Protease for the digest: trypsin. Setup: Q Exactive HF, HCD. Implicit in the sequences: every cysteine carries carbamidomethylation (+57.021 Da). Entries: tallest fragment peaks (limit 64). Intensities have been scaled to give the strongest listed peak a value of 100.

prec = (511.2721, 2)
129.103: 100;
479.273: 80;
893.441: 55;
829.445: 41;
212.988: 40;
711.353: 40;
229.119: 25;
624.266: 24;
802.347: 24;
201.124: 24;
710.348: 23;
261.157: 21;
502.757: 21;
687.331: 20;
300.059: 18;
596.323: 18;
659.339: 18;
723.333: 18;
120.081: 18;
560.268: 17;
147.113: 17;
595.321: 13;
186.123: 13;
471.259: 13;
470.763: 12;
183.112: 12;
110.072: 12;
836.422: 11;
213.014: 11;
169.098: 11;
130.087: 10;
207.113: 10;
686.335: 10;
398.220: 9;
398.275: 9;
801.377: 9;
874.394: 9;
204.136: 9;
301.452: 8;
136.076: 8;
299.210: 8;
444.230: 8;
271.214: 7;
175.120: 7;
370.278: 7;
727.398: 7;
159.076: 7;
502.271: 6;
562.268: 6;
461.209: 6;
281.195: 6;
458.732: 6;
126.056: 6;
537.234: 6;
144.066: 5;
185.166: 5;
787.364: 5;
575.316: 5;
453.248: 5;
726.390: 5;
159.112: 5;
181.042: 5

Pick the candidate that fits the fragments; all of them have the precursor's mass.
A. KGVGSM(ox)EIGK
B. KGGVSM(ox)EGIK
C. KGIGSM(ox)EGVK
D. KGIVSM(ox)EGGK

D
Matched b and y ions stand at 5 for A, 4 for B, 6 for C and 11 for D.

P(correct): 0.99
Fragment ions:
129.10,y1-H2O+
130.09,y1-NH3+
147.11,y1+
169.10,b2-NH3+
186.12,b2+
204.14,y2+
261.16,y3+
271.21,a3+
281.20,b3-H2O+
299.21,b3+
398.28,b4+
479.27,p-CH4SO++
502.27,p-H2O++
502.76,p-NH3++
537.23,y5+
560.27,y6-CH4SO+
624.27,y6+
659.34,y7-CH4SO+
723.33,y7+
801.38,b8-NH3+
829.45,y9-CH4SO+
836.42,y8+
893.44,y9+